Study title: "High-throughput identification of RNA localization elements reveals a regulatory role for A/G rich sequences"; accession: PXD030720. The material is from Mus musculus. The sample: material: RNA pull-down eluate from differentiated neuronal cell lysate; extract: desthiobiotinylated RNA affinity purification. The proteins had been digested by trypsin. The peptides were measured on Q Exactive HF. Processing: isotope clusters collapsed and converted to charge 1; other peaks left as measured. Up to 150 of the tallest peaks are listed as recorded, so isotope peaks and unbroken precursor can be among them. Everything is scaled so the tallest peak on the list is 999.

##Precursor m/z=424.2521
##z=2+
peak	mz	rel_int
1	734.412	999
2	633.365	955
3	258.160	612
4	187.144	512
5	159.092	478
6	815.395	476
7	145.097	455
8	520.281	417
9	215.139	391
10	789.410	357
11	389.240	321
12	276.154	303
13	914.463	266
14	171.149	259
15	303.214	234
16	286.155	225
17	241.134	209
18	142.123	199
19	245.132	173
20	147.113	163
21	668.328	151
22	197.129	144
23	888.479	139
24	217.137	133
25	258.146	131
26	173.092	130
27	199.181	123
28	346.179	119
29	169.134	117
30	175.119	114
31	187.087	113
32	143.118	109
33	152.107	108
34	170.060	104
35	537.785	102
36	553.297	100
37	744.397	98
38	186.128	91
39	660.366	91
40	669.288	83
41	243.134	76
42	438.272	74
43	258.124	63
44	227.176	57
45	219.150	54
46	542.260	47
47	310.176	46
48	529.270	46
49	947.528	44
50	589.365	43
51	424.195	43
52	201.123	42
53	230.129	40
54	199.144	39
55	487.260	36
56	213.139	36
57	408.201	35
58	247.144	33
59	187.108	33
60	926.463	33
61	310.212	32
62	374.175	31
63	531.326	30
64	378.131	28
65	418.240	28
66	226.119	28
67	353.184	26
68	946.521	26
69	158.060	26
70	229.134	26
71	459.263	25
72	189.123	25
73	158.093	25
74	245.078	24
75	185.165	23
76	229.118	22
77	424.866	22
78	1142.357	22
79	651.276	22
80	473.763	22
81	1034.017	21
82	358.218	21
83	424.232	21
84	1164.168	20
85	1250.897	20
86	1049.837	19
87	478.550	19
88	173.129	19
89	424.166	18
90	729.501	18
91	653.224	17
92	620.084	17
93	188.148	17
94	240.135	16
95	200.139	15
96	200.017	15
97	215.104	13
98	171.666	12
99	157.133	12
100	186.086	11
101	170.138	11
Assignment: LTIMLEK
Conf.: high
Formula: C38H70N8O11S
Error: +1.4 ppm
Matched intensity: 38%
Neutral mass: 846.490 Da
Order not fixed by the main ion series: none
What each peak is:
147.113 → y(1)
187.144 → a(2)
188.148 → a(2)+i
197.129 → b(2)-18
215.139 → b(2)
258.146 → y(2)-18
276.154 → y(2)
310.212 → b(3)-18
346.179 → int. TIM
358.218 → int. IML
374.175 → int. MLE
389.240 → y(3)
459.263 → b(4)
487.260 → int. IMLE
520.281 → y(4)
633.365 → y(5)
734.412 → y(6)